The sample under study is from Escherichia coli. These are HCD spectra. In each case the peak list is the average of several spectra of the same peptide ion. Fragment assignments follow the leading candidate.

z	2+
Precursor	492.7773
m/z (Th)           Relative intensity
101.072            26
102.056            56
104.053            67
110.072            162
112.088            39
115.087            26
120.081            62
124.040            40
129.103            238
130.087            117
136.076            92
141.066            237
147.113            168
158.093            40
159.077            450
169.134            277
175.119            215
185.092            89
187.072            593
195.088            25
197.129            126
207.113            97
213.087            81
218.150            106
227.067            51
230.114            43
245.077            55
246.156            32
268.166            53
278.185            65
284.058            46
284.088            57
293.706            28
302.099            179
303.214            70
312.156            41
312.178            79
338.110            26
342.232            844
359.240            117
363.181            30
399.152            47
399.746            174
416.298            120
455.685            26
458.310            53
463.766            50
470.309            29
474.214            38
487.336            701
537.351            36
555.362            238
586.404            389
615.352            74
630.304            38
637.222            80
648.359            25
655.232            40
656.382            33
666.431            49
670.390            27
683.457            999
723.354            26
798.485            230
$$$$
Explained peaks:
  102.056 imm. E
  112.088 imm. R-NH3
  129.103 y1-H2O
  130.087 y1-NH3
  147.113 y1
  159.077 a2
  169.134 internal-PV-CO
  185.092 internal-DP-CO
  187.072 b2
  197.129 internal-PV
  213.087 internal-DP
  227.067 internal-ED-H2O
  245.077 internal-ED
  268.166 internal-PVA
  284.088 b3-H2O
  293.706 y5²⁺
  302.099 b3
  303.214 y2
  312.156 internal-DPV
  342.232 y6²⁺
  399.152 b4
  399.746 y7²⁺
  416.298 y3
  470.309 y4-NH3
  487.336 y4
  537.351 internal-PVAIR
  586.404 y5
  666.431 y6-NH3
  683.457 y6
  798.485 y7
Interpretation: GEDPVAIRK 0.99
PTMs: none
Molecular formula: C42H73N13O14
Theoretical neutral mass: 983.5400 Da
Bonds covered: 7 of 8
Source protein: Succinate dehydrogenase flavoprotein subunit (sdhA, P0AC41)
Species: Escherichia coli
Order not fixed by the main ion series: G1-E2